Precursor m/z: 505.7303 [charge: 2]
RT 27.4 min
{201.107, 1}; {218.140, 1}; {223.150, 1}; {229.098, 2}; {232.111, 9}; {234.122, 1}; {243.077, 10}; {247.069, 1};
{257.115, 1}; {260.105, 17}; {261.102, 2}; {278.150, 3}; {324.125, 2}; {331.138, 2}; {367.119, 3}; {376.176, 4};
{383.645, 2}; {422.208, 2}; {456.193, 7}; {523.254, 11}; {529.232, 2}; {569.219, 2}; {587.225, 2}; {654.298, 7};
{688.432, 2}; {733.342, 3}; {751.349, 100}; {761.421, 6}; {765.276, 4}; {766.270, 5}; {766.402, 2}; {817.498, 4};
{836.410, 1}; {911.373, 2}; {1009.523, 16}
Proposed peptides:
#1 VC(+57.02)PMTGSMK, 0.99
Formula: C40H71N11O13S3
Calculated mass: 1009.4395 Da
Precursor mass error: +6.5 ppm
Explained intensity: 67%
Bond coverage: 6 of 8
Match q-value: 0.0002
Precursor neutral mass: 1009.446 Da
Peaks accounted for: [(232.111, "a2"), (260.105, "b2"), (278.150, "y2"), (376.176, "y7^2+"), (422.208, "y4"), (456.193, "y8^2+"), (523.254, "y5"), (654.298, "y6"), (733.342, "y7-H2O"), (751.349, "y7"), (911.373, "y8")]

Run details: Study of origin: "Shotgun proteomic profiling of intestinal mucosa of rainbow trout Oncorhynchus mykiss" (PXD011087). Sample source (organism): Oncorhynchus mykiss. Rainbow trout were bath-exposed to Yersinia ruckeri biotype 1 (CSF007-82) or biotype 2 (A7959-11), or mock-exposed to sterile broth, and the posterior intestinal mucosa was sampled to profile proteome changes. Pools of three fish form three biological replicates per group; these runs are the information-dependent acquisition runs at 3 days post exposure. Experimental condition: material: posterior intestinal mucosa; treatment: Yersinia ruckeri biotype 2 (A7959-11) bath exposure; time: 3 days post exposure; extract: FASP tryptic digest. Digested with trypsin. Data acquired on TripleTOF 5600.